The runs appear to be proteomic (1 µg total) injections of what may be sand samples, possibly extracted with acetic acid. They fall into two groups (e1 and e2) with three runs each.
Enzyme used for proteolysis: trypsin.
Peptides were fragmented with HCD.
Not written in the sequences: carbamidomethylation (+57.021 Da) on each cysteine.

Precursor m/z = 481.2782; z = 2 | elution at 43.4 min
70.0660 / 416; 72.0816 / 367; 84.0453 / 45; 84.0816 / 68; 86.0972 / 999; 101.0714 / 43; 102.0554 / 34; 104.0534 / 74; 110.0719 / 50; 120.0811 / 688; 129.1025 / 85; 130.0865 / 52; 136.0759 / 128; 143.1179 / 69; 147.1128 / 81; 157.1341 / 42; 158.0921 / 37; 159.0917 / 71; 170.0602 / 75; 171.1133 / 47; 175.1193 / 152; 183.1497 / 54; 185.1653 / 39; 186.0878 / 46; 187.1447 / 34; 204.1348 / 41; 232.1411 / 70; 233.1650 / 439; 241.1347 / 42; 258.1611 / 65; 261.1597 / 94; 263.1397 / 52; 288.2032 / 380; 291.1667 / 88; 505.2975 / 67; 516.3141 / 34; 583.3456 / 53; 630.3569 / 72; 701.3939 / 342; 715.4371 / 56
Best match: FIANIDIR
Match probability: 0.99
Modified residues: none
Calculated monoisotopic mass: 960.5393 Da
Cleavages seen: 5 of 7
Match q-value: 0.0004
Order not fixed by the main ion series: F1-I2, I5-D6
Identified fragments:
86.0972 → Imm-L/I
120.0811 → Imm-F
158.0921 → y1-NH3
175.1193 → y1
186.0878 → int AN
233.1650 → a2
261.1597 → b2
288.2032 → y2
516.3141 → y4
630.3569 → y5
701.3939 → y6